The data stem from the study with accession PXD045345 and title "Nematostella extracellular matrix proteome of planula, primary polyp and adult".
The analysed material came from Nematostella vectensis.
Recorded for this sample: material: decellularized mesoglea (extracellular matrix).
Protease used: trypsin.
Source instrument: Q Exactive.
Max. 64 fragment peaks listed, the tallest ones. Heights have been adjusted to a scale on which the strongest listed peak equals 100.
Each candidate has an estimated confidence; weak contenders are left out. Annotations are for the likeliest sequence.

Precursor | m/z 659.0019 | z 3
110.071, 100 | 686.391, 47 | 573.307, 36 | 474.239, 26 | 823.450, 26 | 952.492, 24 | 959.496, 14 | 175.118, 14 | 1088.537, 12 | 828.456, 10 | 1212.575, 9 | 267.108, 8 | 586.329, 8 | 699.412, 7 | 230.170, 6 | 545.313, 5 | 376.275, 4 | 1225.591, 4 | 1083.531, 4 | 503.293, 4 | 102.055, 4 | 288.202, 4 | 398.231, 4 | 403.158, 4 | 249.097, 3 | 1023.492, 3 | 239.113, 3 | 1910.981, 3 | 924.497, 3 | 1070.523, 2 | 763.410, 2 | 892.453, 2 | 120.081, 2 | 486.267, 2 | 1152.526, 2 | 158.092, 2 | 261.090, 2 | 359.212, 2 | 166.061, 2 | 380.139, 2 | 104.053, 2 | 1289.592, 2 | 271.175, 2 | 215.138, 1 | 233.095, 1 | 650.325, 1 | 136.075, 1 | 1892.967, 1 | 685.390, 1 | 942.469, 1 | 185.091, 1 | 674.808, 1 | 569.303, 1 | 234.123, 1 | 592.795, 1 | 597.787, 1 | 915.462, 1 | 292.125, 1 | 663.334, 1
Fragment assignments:
102.055,E immonium
104.053,M immonium
110.071,H immonium
158.092,y1-17
175.118,y1
215.138,internal TI
230.170,cleaved tag
233.095,internal EM-28
239.113,internal HE-28
249.097,internal HE-18
261.090,internal EM
267.108,internal HE
271.175,y2-17
288.202,y2
359.212,b1
474.239,b2
486.267,y4-17
503.293,y4
545.313,a3
573.307,b3
586.329,y5-64
597.787,b8-18^2
650.325,y5
663.334,b9^2
686.391,b4
699.412,y6-64
763.410,y6
823.450,b5
828.456,y7-64
892.453,y7
924.497,a6
952.492,b6
959.496,y8-64
1023.492,y8
1083.531,b7
1088.537,y9-64
1152.526,y9
1212.575,b8
1225.591,y10-64
1289.592,y10
Best hit: [TMT6plex]-EDVIHEMEIM[Oxidation]NTIR - almost certain
Modifications: a TMT 6/10/11-plex tag on the N-terminus and oxidation on M10 | Calculated monoisotopic mass: 1973.9753 Da | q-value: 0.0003